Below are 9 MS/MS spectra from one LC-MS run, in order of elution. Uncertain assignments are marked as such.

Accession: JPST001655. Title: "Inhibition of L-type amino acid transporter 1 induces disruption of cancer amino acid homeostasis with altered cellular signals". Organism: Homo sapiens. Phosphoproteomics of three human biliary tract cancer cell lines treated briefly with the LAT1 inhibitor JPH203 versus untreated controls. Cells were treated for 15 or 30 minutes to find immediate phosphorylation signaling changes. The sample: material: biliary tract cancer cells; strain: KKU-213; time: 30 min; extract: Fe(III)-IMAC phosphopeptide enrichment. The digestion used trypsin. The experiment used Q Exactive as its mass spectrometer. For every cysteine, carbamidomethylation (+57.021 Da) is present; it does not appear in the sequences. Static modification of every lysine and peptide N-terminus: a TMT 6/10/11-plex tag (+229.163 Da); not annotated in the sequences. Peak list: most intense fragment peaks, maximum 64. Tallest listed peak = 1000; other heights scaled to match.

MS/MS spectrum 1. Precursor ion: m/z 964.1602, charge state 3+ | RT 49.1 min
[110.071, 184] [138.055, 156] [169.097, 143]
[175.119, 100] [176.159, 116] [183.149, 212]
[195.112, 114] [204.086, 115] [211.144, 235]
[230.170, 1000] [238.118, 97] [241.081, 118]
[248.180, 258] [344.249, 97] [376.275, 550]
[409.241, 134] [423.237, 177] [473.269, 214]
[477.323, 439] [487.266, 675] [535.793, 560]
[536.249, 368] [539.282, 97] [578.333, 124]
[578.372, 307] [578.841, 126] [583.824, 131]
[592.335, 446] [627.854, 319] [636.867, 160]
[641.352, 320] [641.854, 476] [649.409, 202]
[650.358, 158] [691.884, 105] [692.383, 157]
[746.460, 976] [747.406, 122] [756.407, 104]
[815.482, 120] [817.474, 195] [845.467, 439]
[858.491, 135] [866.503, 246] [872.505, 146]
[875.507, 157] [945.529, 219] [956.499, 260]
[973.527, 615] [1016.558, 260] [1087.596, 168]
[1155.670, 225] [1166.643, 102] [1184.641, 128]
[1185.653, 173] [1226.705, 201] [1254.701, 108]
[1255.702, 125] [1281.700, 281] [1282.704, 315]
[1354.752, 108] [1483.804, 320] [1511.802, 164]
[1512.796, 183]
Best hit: RATASEQPLAQEPPASGGS(ph)PATTK
ID confidence: almost certain, 98%
Modified residues: phosphorylation on S19 | Precursor mass error: -1.8 ppm | Intensity explained: 78% | Protein match: Ladinin-1 (LAD1, O00515) | Position in protein: 283-306 | Precursor neutral mass: 2889.459 Da | Order not shown by the fragments: R1-E6, P13-S19
Annotation: 230.170 [intact tag], 746.460 [y5], 487.266 [b7²⁺], 973.527 [b7], 535.793 [b8²⁺], 376.275 [y1], 641.854 [y12-H3PO4²⁺+i], 592.335 [b9²⁺], 845.467 [b6], 477.323 [y2], 1483.804 [a12], 641.352 [y12-H3PO4²⁺], 627.854 [b10²⁺], 1282.704 [y12-H3PO4+i], 578.372 [y3], 1281.700 [y12-H3PO4], 956.499 [b7-NH3], 1016.558 [y9-H3PO4], 211.144 [internal PL], 945.529 [a7], 183.149 [internal PL-CO], 649.409 [y4], 1226.705 [a10], 817.474 [a6], 1512.796 [b12+i], 423.237 [b6²⁺], 1185.653 [y11-H3PO4+i], 1087.596 [y10-H3PO4], 1511.802 [b12], 692.383 [b11²⁺+i], 872.505 [y7-H3PO4], 169.097 [internal PA], 583.824 [b9-NH3²⁺], 1184.641 [y11-H3PO4], 1255.702 [b10+i], 747.406 [b12-H2O²⁺], 815.482 [y6-H3PO4], 195.112 [internal PP], 1254.701 [b10], 691.884 [b11²⁺], 756.407 [b12²⁺], 1166.643 [b9-NH3], 539.282 [internal PLAQE]

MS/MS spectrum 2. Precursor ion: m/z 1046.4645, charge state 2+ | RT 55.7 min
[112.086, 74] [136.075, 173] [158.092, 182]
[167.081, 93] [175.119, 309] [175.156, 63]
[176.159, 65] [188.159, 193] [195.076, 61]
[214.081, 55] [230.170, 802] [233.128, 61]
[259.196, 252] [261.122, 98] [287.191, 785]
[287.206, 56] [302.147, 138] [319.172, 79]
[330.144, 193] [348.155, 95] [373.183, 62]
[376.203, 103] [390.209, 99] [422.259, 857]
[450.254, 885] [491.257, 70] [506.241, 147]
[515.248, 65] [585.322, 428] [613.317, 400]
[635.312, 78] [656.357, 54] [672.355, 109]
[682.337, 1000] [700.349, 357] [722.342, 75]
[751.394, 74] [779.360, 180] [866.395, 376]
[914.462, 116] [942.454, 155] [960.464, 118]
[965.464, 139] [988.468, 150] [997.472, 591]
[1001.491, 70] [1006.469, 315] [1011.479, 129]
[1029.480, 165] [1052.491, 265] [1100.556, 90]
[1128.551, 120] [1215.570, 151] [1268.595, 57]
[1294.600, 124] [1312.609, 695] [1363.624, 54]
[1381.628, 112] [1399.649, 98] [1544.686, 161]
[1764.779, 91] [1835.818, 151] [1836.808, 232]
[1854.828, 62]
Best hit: GYYS(ph)PYSVSGSGSTAGSR
ID confidence: highly likely, 85%
Could also be: GYYSPYS(ph)VSGSGSTAGSR (less likely, 15%)
These differ only in where the modification sits.
Modified residues: phosphorylation on S4 | Precursor mass error: -0.2 ppm | Intensity explained: 75% | Protein match: Plectin (PLEC, Q15149) | Position in protein: 4610-4627 | Precursor neutral mass: 2090.914 Da | Order not shown by the fragments: P5-Y6, G12-S13, G16-S17
Annotation, taking the likeliest candidate: 682.337 [b4-H3PO4], 450.254 [b2], 422.259 [a2], 230.170 [intact tag], 287.191 [b1], 1312.609 [y14], 997.472 [p-H3PO4²⁺], 585.322 [a3], 613.317 [b3], 866.395 [y10], 175.119 [y1], 1052.491 [y12], 259.196 [a1], 330.144 [internal PYS-H2O], 158.092 [y1-NH3], 779.360 [y9], 136.075 [Imm-Y], 1029.480 [b7-H3PO4], 1544.686 [y16-H3PO4], 942.454 [b6-H3PO4], 965.464 [y11], 302.147 [y3-NH3], 1294.600 [y14-H2O], 1128.551 [b8-H3PO4], 1381.628 [y15-H3PO4], 390.209 [y4], 261.122 [internal PY], 348.155 [internal PYS], 319.172 [y3], 635.312 [y7], 722.342 [y8], 112.086 [Imm-R-NH3], 491.257 [y5], 373.183 [y4-NH3], 233.128 [internal PY-CO]

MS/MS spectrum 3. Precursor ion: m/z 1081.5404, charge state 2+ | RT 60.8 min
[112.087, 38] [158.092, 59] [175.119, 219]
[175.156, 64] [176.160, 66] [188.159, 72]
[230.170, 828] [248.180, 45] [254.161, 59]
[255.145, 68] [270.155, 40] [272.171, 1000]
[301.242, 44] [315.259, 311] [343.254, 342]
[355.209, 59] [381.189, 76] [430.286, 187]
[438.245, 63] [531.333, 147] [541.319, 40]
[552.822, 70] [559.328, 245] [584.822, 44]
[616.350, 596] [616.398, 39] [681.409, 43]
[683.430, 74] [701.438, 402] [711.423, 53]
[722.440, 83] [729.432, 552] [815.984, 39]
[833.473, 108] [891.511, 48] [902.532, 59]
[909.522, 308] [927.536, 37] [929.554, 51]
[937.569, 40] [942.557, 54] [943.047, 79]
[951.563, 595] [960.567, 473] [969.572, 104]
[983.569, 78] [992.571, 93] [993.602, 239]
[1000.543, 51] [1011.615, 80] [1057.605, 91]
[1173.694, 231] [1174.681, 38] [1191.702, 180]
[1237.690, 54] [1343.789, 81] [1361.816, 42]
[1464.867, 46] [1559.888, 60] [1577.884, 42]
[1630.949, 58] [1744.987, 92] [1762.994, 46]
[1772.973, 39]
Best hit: ISEGLPT(ph)PTKM(ox)T(ph)PR
ID confidence: highly likely, 90%
Could also be: ISEGLPTPT(ph)KM(ox)T(ph)PR (less likely, 5%)
These differ only in where the modification sits.
Modified residues: phosphorylation on T7, oxidation on M11 and phosphorylation on T12 | Precursor mass error: +0.1 ppm | Intensity explained: 58% | Protein match: Retinoblastoma-associated protein (RB1, P06400) | Position in protein: 815-828 | Precursor neutral mass: 2161.066 Da | Order not shown by the fragments: P6-T12
Annotation, taking the likeliest candidate: 272.171 [y2], 230.170 [intact tag], 616.350 [b4], 729.432 [b5], 701.438 [a5], 343.254 [b1], 315.259 [a1], 909.522 [b7-H3PO4], 559.328 [b3], 175.119 [y1], 430.286 [b2], 531.333 [a3], 1057.605 [y7-H3PO4], 255.145 [y2-NH3], 355.209 [y3-H3PO4], 254.161 [y2-H2O], 158.092 [y1-NH3], 711.423 [b5-H2O], 1464.867 [b10-H3PO4], 541.319 [b3-H2O], 112.087 [Imm-R-NH3]

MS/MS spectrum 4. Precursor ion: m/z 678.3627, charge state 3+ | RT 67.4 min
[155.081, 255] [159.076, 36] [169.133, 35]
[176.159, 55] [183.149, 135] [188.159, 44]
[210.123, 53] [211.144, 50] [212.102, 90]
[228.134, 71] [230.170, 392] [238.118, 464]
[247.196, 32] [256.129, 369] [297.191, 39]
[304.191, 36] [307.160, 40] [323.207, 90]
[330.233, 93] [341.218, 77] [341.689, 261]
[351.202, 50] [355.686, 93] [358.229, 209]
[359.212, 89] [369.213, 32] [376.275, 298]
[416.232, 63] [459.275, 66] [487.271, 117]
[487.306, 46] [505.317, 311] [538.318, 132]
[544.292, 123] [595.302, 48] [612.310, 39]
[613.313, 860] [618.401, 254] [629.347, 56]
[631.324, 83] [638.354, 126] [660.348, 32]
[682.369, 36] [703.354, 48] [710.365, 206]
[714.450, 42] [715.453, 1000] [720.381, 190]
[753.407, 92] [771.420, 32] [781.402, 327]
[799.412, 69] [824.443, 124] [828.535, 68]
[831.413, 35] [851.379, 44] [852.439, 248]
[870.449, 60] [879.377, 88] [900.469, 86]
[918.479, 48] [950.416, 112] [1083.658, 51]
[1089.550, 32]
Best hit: EGAGS(ph)PAAPGTLPLEK
ID confidence: almost certain, 99%
Modified residues: phosphorylation on S5 | Precursor mass error: +0.7 ppm | Intensity explained: 71% | Protein match: Transcription factor SOX-15 (SOX15, O60248) | Position in protein: 33-48 | Precursor neutral mass: 2032.066 Da | Order not shown by the fragments: S5-A7, P9-T11
Annotation: 715.453 [y4], 613.313 [b5-H3PO4], 238.118 [internal PGT-H2O], 230.170 [intact tag], 256.129 [internal PGT], 781.402 [b7-H3PO4], 505.317 [y2], 376.275 [y1], 155.081 [internal PG], 618.401 [y3], 852.439 [b8-H3PO4], 358.229 [y4²⁺], 710.365 [b6-H3PO4], 183.149 [internal LP-CO], 544.292 [b4], 487.271 [b3], 950.416 [b8], 359.212 [b1], 879.377 [b7], 828.535 [y5], 459.275 [a3], 416.232 [b2], 1083.658 [y8], 211.144 [internal LP], 487.306 [y2-H2O], 851.379 [a7], 159.076 [internal GT], 369.213 [internal PGTL]

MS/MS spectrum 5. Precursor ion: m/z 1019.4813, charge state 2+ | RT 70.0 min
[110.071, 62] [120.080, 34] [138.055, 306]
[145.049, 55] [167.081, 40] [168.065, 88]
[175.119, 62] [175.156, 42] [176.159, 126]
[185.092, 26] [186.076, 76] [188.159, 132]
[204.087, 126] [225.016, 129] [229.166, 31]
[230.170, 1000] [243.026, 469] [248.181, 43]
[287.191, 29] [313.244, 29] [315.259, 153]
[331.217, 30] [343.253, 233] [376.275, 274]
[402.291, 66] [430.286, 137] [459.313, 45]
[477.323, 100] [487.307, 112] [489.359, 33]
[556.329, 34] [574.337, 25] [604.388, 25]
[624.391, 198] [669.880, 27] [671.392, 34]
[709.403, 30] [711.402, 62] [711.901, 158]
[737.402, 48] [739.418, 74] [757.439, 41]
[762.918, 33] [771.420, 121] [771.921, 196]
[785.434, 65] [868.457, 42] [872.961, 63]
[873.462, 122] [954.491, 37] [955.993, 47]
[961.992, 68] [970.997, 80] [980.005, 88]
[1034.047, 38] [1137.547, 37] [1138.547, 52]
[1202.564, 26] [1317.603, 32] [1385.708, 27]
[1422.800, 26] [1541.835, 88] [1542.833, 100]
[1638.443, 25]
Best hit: LSGPSNS(ph)SMEDFTK
ID confidence: about even, 55%
Could also be: LSGPSNSS(ph)MEDFTK (about even, 40%)
These differ only in where the modification sits.
Protein match: Ras GTPase-activating protein nGAP (RASAL2, Q9UJF2) | Position in protein: 823-836 | Precursor neutral mass: 2036.948 Da
Annotation, taking the likeliest candidate: 230.170 [intact tag], 376.275 [y1], 343.253 [b1], 624.391 [y3], 315.259 [a1], 430.286 [b2], 487.307 [b3], 477.323 [y2], 739.418 [y4], 402.291 [a2], 785.434 [b6], 459.313 [a3], 868.457 [y5], 757.439 [a6], 671.392 [b5], 120.080 [Imm-F]

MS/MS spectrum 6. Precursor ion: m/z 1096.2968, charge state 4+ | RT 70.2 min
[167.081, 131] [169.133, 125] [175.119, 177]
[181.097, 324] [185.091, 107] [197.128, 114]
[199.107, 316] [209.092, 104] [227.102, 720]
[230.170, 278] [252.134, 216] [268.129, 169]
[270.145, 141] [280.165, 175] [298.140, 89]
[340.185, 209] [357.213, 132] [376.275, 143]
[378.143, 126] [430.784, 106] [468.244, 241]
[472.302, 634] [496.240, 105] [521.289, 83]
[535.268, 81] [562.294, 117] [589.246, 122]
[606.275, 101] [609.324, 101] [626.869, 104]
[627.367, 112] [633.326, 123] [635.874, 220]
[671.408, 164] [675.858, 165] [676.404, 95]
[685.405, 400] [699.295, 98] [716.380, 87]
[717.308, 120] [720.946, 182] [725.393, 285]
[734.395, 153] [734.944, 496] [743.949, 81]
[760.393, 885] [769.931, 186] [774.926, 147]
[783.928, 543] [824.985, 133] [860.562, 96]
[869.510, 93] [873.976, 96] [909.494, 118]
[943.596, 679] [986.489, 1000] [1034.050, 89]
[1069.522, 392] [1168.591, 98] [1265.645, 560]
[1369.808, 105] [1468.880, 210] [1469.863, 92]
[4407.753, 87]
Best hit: SSVKT(ph)PETVVPTAPELQPSTSTDQPVT(ph)PEPTSQATR
ID confidence: highly likely, 90%
Modified residues: phosphorylation on T5 and phosphorylation on T27 | Precursor mass error: +4.5 ppm | Intensity explained: 83% | Protein match: Mediator of DNA damage checkpoint protein 1 (MDC1, Q14676) | Position in protein: 1440-1475 | Precursor neutral mass: 4381.158 Da | Order not shown by the fragments: S1-K4, P6-V9, P11-T27, P28-E29, P30-T31, S32-T35
Annotation: 986.489 [y9], 760.393 [y7], 227.102 [internal PE], 943.596 [b5-H3PO4], 472.302 [b5-H3PO4²⁺], 1265.645 [y12-H3PO4], 783.928 [b10²⁺], 734.944 [b10-H3PO4²⁺], 685.405 [b9-H3PO4²⁺], 1069.522 [y10-H3PO4], 181.097 [internal PT-H2O], 199.107 [internal PT], 725.393 [b9-H2O²⁺], 230.170 [intact tag], 468.244 [internal PELQ], 635.874 [b8-H3PO4²⁺], 252.134 [internal PTA-H2O], 1468.880 [b10-H3PO4], 340.185 [internal PEL], 175.119 [y1], 675.858 [b8-H2O²⁺], 734.395 [b9²⁺], 774.926 [b10-H2O²⁺], 270.145 [internal PTA], 167.081 [internal PS-H2O], 378.143 [internal PVT(ph)], 169.133 [internal VP-CO], 633.326 [y12-H3PO4²⁺], 589.246 [internal PSTSTD], 909.494 [b13-H2O²⁺], 562.294 [y5], 197.128 [internal VP], 185.091 [internal PS], 430.784 [b4²⁺], 1369.808 [b9-H3PO4], 496.240 [internal PTAPE], 209.092 [internal PE-H2O], 609.324 [internal PTAPEL], 1168.591 [y11-H3PO4], 873.976 [b12-H2O²⁺], 860.562 [b4], 869.510 [b13-H3PO4²⁺], 298.140 [internal APE], 521.289 [b5²⁺], 535.268 [y10-H3PO4²⁺]

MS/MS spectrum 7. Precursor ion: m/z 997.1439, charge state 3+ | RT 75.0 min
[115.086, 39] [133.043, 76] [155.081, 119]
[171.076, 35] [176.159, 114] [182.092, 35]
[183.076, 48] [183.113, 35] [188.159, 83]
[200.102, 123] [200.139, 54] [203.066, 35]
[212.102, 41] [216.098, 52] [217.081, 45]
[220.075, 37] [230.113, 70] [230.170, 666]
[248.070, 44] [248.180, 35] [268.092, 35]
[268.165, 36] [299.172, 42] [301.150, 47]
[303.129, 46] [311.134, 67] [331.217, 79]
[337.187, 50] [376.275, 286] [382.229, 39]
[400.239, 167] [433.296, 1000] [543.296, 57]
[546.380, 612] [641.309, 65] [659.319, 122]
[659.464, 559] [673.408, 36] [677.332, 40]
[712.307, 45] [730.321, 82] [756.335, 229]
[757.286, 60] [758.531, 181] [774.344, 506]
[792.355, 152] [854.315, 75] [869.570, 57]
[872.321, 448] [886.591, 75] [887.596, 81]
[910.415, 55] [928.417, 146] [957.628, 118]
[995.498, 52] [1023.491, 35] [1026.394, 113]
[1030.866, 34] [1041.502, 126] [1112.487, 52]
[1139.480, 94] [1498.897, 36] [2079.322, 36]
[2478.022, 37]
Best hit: TS(ph)GSDDPGICSNTDSTQAQVLLGK
ID confidence: about even, 50%
Could also be: TSGS(ph)DDPGICSNTDSTQAQVLLGK (about even, 45%)
These differ only in where the modification sits.
Protein match: EH domain-binding protein 1 (EHBP1, Q8NDI1) | Position in protein: 663-686 | Precursor neutral mass: 2988.410 Da
Annotation, taking the likeliest candidate: 433.296 [y2], 230.170 [intact tag], 546.380 [y3], 659.464 [y4], 774.344 [b6-H3PO4], 872.321 [b6], 376.275 [y1], 758.531 [y5], 400.239 [b2-H3PO4], 928.417 [b8-H3PO4], 1041.502 [b9-H3PO4], 200.102 [internal QA], 659.319 [b5-H3PO4], 155.081 [internal PG], 957.628 [y7], 1026.394 [b8], 1139.480 [b9], 887.596 [y6+i], 331.217 [b1], 133.043 [Imm-C(cam)], 854.315 [b6-H2O], 886.591 [y6], 230.113 [internal TQ], 869.570 [y6-NH3], 216.098 [internal NT], 301.150 [internal TQA], 303.129 [internal SNT], 217.081 [internal TD], 248.070 [internal CS], 299.172 [internal AQV], 212.102 [internal TQ-H2O], 220.075 [internal CS-CO], 268.165 [internal PGI], 203.066 [internal SD]

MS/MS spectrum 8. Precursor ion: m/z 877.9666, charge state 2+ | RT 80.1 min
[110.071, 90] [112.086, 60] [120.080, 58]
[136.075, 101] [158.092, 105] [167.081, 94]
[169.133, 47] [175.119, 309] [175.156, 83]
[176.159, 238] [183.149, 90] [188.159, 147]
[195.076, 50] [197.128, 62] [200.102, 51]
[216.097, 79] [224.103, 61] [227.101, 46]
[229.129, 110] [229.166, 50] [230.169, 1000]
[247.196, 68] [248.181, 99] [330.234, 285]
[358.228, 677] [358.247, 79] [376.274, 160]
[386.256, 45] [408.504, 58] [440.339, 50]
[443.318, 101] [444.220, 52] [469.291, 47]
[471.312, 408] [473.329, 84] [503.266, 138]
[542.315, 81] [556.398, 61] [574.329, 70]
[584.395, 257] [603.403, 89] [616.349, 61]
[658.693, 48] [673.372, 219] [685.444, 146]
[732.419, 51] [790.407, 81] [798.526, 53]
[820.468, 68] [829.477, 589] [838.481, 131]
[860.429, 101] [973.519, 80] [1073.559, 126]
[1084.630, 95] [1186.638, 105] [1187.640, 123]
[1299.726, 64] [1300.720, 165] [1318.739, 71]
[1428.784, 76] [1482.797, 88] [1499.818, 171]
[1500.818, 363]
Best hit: QLLTLS(ph)SELSQAR
ID confidence: highly likely, 90%
Could also be: QLLTLSS(ph)ELSQAR (less likely, 5%)
These differ only in where the modification sits.
Modified residues: phosphorylation on S6 | Precursor mass error: +0.5 ppm | Intensity explained: 47% | Protein match: Ezrin (EZR, P15311) | Position in protein: 530-542 | Precursor neutral mass: 1753.919 Da | Order not shown by the fragments: S7-E8, L9-A12
Annotation, taking the likeliest candidate: 230.169 [intact tag], 358.228 [b1], 471.312 [b2], 175.119 [y1], 330.234 [a1], 584.395 [b3], 685.444 [b4], 1073.559 [y10-H3PO4], 1187.640 [y11-H3PO4+i], 229.129 [y2-NH3], 1186.638 [y11-H3PO4], 158.092 [y1-NH3], 443.318 [a2], 790.407 [y7], 574.329 [y5], 1299.726 [y12-H3PO4], 556.398 [a3], 112.086 [Imm-R-NH3], 798.526 [b5], 444.220 [y4-NH3]

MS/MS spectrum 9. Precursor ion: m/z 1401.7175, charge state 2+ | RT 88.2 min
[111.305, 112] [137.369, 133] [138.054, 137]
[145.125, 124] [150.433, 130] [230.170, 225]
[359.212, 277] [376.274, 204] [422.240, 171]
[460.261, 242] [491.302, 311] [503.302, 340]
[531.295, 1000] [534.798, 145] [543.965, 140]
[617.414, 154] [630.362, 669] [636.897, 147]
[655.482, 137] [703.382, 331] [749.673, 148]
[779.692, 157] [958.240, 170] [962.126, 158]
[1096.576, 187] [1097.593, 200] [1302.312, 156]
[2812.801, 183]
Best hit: ETAVPGPLGIEDISPNLS(ph)PDDK
ID confidence: highly likely, 85%
Modified residues: phosphorylation on S18 | Precursor mass error: +2.2 ppm | Intensity explained: 61% | Protein match: TP53-binding protein 1 (TP53BP1, Q12888) | Position in protein: 1413-1434 | Precursor neutral mass: 2801.420 Da | Order not shown by the fragments: P5-S18, P19-D20
Annotation: 531.295 [b3], 630.362 [b4], 503.302 [a3], 703.382 [y4], 491.302 [y2], 359.212 [b1], 460.261 [b2], 230.170 [intact tag], 376.274 [y1], 1096.576 [y8-H3PO4], 422.240 [internal PGPLG]